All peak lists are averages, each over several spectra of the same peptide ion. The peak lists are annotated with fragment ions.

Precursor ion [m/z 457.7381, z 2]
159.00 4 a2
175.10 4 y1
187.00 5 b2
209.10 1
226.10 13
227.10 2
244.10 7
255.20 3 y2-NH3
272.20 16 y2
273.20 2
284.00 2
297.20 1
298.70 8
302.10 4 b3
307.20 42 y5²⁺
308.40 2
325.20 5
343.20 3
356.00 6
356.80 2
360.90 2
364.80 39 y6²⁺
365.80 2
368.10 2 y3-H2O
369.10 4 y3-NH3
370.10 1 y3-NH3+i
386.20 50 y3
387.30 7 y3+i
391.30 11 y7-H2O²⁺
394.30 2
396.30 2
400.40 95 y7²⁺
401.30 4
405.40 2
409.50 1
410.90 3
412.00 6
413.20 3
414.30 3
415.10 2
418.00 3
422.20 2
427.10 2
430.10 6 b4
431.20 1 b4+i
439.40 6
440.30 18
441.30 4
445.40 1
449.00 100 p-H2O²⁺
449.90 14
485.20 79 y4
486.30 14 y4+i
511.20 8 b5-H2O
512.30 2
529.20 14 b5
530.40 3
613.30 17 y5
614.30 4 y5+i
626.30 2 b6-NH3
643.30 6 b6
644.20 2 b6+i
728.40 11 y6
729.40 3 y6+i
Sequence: DADKVNPR, probability 99%
Formula: C37H63N13O14; Monoisotopic mass: 913.4617 Da; Intensity explained: 80%; Protein match: Pyruvate dehydrogenase E1 component (aceE, P0AFG8); Residues: 878-885; Order taken from the database: none

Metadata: The sample derives from Escherichia coli. Fragmentation type: CID. Fragment m/z values are accurate only to about 0.5.